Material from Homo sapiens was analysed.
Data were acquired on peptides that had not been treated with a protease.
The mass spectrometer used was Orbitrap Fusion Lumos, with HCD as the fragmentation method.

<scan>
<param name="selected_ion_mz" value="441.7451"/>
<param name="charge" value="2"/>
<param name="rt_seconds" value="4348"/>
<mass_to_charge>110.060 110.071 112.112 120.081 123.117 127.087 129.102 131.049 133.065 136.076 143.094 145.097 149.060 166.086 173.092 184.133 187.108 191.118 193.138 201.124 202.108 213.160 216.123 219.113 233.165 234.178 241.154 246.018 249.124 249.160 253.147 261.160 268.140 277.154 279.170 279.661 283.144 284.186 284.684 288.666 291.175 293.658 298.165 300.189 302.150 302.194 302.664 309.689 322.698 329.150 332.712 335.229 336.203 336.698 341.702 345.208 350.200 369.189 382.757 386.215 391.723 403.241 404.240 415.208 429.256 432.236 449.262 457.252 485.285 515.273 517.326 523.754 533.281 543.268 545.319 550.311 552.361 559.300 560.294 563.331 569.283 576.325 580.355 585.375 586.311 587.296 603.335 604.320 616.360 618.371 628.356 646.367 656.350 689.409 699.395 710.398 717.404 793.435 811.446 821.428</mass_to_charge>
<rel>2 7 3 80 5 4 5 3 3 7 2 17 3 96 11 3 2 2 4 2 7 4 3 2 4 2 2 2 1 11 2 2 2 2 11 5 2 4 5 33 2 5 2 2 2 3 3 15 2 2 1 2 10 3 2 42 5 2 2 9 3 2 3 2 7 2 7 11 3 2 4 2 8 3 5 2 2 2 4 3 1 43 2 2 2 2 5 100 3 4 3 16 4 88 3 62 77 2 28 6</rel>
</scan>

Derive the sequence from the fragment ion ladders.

Taking the precursor at m/z 441.7451 with its charge of 2+, we get a neutral mass of 881.476 Da.

Stepping through the y ions from the C-terminus, beginning from water plus a proton (19.018):
y1 166.086: +147.068 = F
y2 279.170: +113.084 = L/I
y? 710.398: +431.228 = an unread stretch
y? 811.446: +101.048 = T
From: last y ion; to: whole peptide (MH+); difference: 71.04 = A

b fragments, read from the N-terminus, starting with one proton (1.007):
b2 173.092: +172.085 = a gap consistent with A + T
b4 386.215: +213.123 = a gap consistent with G + R, or N + V
b5 457.252: +71.037 = A
b6 604.320: +147.068 = F
b7 717.404: +113.084 = L/I
Remainder from the last b ion to MH+ minus water: 147.07 = F

Result: AT[213.123]AFLF, incomplete where a mass is shown. Any L could be I.

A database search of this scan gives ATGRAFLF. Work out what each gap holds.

GR weighs 213.123, for the gap of 213.123.
The peptide's calculated mass is 881.476 Da.

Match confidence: 98%
Annotation: [(120.081, "F immonium"), (145.097, "a2"), (166.086, "y1"), (173.092, "b2"), (191.118, "internal-AF-CO"), (219.113, "internal-AF"), (261.160, "y2-H2O"), (279.170, "y2"), (293.658, "b6-H2O^2+"), (302.664, "b6^2+"), (350.200, "b7-H2O^2+"), (369.189, "b4-NH3"), (386.215, "b4"), (429.256, "a5"), (432.236, "internal-GRAF"), (457.252, "b5"), (576.325, "a6"), (586.311, "b6-H2O"), (587.296, "b6-NH3"), (604.320, "b6"), (689.409, "a7"), (699.395, "b7-H2O"), (710.398, "y6"), (717.404, "b7"), (793.435, "y7-H2O"), (811.446, "y7")]